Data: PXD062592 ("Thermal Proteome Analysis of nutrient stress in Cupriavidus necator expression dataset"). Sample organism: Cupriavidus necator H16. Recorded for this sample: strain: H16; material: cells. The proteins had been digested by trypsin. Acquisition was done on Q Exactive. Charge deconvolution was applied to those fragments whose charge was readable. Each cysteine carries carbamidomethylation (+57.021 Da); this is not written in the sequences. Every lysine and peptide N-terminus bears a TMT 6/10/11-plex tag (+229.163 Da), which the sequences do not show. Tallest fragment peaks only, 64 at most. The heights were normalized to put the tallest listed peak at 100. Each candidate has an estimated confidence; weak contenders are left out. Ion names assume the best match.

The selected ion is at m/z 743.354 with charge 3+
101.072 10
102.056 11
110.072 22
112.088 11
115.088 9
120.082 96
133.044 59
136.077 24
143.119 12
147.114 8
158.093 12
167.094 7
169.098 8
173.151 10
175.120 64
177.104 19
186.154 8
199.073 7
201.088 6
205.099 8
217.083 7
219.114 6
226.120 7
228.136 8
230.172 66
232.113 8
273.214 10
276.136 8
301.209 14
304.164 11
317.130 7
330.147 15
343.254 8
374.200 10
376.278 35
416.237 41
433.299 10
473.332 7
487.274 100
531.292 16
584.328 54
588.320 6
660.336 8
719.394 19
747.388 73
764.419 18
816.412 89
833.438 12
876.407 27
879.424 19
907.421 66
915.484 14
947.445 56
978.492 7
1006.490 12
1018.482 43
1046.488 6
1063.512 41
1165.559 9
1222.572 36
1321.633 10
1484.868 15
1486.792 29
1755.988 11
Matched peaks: {"102.06": "imm. E", "112.09": "imm. R-NH3", "120.08": "imm. F", "133.04": "imm. C(cam)", "136.08": "imm. Y", "158.09": "y1-NH3", "169.10": "int(AP)", "175.12": "y1", "177.10": "int(GF-CO)", "199.07": "int(ES-H2O)", "201.09": "int(AE)", "205.10": "int(GF)", "217.08": "int(ES)", "219.11": "int(FA)", "228.14": "int(NL)", "230.17": "cleaved tag", "273.21": "a1", "276.14": "int(GFA)", "301.21": "b1", "304.16": "y2", "317.13": "int(CVG)", "416.24": "b2", "487.27": "b3", "531.29": "y4", "584.33": "b4", "660.34": "y5", "719.39": "a5", "747.39": "b5", "876.41": "y7", "879.42": "a6", "907.42": "b6", "947.45": "y8", "978.49": "a7", "1006.49": "b7", "1018.48": "y9", "1063.51": "b8", "1165.56": "y10", "1222.57": "y11", "1321.63": "y12"}
Rank 1: ADAPYCVGFAAESENLER
Certainty: high
Runners-up: nothing close
Mods: only the fixed ones
Molecular formula: C93[13C]4H147N24[15N]O33S
Explained intensity: 74%
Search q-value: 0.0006